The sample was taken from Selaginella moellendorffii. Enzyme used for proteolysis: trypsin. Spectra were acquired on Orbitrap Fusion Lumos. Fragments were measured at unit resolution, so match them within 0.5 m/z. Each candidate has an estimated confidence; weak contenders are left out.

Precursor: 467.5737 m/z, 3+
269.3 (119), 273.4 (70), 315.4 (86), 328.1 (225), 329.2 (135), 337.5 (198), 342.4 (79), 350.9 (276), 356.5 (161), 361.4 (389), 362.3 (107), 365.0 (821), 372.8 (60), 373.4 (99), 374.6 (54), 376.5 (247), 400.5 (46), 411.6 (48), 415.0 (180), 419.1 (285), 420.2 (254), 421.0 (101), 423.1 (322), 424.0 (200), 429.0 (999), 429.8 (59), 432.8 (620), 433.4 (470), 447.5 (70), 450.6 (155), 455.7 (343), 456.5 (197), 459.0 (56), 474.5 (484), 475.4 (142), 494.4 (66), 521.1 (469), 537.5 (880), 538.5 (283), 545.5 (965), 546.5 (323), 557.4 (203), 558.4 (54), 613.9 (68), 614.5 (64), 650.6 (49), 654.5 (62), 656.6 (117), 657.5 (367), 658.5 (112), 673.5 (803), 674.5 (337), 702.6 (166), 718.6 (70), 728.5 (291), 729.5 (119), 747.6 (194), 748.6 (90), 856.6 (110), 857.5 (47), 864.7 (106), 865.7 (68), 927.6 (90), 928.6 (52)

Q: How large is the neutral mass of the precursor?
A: Neutral mass: 1399.699 Da; formula: (m/z − 1.00728) × 3.

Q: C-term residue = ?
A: Arginine, R.

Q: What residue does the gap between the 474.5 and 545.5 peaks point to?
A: The gap amounts to 71.0; the matching residue is alanine (A) at residue mass 71.0.

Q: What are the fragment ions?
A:
  429.0 b7 2+
  545.5 y4
  365.0 b6 2+
  673.5 y5
  474.5 y3
  521.1 b9 2+
  361.4 y2
  657.5 b5
  674.5 y5 iso1
  546.5 y4 iso1
  728.5 b6
  337.5 y5 2+
  475.4 y3 iso1
  729.5 b6 iso1
  658.5 b5 iso1
  856.6 b7
  362.3 y2 iso1
  927.6 b8
  273.4 y4 2+
  613.9 b10 2+
  494.4 b4
  372.8 y6 2+
  928.6 b8 iso1
  857.5 b7 iso1

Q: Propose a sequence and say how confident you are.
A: VHEQYAQALWR
Conf.: 99%
Other contenders: -

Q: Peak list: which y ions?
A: y2, y3, y4, y5 and y6.

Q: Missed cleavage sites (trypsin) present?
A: Missed sites: 0.